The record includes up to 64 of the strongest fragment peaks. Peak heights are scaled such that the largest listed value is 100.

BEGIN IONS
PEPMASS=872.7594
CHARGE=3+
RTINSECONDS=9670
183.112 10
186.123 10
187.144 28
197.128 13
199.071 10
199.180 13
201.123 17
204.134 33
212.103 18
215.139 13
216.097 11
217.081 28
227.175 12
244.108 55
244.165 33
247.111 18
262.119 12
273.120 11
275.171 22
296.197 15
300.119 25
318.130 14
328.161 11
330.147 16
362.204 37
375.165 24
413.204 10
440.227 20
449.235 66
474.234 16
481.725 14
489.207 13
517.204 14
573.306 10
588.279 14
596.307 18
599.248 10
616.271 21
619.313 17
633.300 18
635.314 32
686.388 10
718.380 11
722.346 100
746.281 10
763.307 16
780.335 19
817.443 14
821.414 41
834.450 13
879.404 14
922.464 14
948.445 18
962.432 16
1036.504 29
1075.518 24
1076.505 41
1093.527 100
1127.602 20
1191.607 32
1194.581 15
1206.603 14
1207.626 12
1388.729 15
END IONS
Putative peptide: ASFNNVM[Oxidation]VTITDTLGNTVSWSSAGK
Chance of being right: 99%
Other candidates: none
PTMs: oxidation on M7
Chemical formula: C112H178N30O40S
Precursor error: +1.0 ppm
Share of listed intensity explained: 67%
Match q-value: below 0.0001
Precursor neutral mass: 2615.256 Da
Annotation: {"183.112": "internal-VT-H2O", "186.123": "y2-H2O", "187.144": "internal-TI-CO", "197.128": "internal-TI-H2O", "199.071": "internal-TD-H2O", "201.123": "internal-VT", "204.134": "y2", "215.139": "internal-TI", "216.097": "internal-NT", "217.081": "internal-TD", "247.111": "internal-VM[Oxidation]", "262.119": "internal-FN", "273.120": "internal-GNT", "275.171": "y3", "300.119": "internal-TDT-H2O", "318.130": "internal-TDT", "328.161": "internal-NNV", "362.204": "y4", "449.235": "y5", "474.234": "internal-TVSW", "517.204": "b5-NH3", "616.271": "b6-NH3", "633.300": "b6", "635.314": "y6", "722.346": "y7", "763.307": "b7-NH3", "780.335": "b7", "821.414": "y8", "879.404": "b8", "922.464": "y9", "962.432": "b9-H2O", "1036.504": "y10", "1075.518": "b10-H2O", "1076.505": "b10-NH3", "1093.527": "b10", "1194.581": "b11", "1206.603": "y12"}

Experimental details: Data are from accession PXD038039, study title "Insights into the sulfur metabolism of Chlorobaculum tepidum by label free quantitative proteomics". Sample origin: Chlorobaculum tepidum TLS. Conditions of this sample: material: whole cell lysate; time: 20 hours post incubation. The sample was digested using trypsin. Method used for fragmentation: HCD.